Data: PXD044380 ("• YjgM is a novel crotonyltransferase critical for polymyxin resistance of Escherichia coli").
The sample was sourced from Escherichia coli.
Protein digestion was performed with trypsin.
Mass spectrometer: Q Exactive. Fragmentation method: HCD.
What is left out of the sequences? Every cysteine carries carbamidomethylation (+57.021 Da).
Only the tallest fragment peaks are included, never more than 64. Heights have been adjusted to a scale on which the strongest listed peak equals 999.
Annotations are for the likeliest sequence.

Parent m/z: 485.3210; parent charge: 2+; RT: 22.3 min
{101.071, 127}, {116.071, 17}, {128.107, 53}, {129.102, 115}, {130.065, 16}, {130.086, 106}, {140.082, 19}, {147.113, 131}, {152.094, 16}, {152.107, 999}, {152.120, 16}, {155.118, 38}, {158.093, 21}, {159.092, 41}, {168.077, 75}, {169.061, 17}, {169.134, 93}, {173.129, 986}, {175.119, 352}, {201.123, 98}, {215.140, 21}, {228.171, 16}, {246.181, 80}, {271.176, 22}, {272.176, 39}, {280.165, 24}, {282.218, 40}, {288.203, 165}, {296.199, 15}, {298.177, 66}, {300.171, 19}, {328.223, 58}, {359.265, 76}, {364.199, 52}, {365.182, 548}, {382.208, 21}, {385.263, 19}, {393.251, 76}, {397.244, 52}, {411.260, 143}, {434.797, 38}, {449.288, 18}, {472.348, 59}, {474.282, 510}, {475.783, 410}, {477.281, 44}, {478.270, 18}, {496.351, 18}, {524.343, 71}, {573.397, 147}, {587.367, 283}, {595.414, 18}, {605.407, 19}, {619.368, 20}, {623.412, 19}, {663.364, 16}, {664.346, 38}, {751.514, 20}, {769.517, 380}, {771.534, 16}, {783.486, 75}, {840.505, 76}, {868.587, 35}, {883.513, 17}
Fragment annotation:
147.113 y1
246.181 y2
359.265 y3
472.348 y4
573.397 y5
769.517 y6
385.263 y6++
868.587 y7
434.797 y7++
201.123 b2
397.244 b3
129.102 y1-H2O
130.086 y1-NH3
228.171 y2-H2O
751.514 y6-H2O
173.129 a2
328.223 internal-TLL
393.251 internal-K(cr)TL-H2O
411.260 internal-K(cr)TL
524.343 internal-K(cr)TLL
Candidates:
1. TVK(cr)TLLVK [very high, 99%]
Mods: crotonylation on K3
Theoretical neutral mass: 968.6270 Da
Explained intensity: 37%
Bond coverage: 7 of 7
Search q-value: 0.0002
Precursor neutral mass: 968.627 Da
Order not shown by the fragments: none